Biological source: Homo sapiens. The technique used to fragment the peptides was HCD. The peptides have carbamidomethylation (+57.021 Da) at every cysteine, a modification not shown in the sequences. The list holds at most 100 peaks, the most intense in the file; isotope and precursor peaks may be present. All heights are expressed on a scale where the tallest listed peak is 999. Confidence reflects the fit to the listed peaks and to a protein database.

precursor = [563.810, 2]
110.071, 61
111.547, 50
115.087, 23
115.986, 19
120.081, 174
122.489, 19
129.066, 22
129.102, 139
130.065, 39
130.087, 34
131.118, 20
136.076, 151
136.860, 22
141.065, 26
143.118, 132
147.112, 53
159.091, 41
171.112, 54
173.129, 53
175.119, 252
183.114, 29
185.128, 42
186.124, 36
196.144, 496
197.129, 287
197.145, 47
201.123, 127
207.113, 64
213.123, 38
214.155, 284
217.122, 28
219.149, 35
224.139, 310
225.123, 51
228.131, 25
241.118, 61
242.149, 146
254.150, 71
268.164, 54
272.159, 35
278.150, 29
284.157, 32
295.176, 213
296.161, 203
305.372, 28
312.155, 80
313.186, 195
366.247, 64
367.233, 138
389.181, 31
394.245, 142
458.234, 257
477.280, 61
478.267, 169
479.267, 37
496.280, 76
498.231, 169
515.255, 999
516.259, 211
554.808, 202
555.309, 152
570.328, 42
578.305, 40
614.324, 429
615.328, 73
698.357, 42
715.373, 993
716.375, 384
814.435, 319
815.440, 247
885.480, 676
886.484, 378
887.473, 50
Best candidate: QLAVTVGPGER (90%)
Modified residues: none | Calculated mass: 1125.6142 Da | From protein: Immunoglobulin superfamily member 8 (IGSF8, Q969P0) | Location: 304-314 | Organism: Homo sapiens | Measured neutral mass: 1125.605 Da | Order not shown by the fragments: Q1-L2, P8-E10
Peak annotations:
* 175.119 = y1
* 458.234 = y4
* 515.255 = y5
* 614.324 = y6
* 715.373 = y7
* 814.435 = y8
* 885.480 = y9
* 242.149 = b2
* 313.186 = b3
* 498.231 = y5-17
* 224.139 = b2-18
* 225.123 = b2-17
* 295.176 = b3-18
* 296.161 = b3-17
* 394.245 = b4-18
* 496.280 = b5-17
* 214.155 = a2
* 554.808 = prec-18^2
* 143.118 = internal AV-28
* 171.112 = internal AV
* 173.129 = internal VT-28
* 183.114 = internal VT-18
* 185.128 = internal LA
* 201.123 = internal VT
* 254.150 = internal VGP
* 272.159 = internal AVT
* 516.259 = y5 isotope
* 555.309 = prec-18^2 isotope
* 615.328 = y6 isotope
* 716.375 = y7 isotope
* 815.440 = y8 isotope
* 886.484 = y9 isotope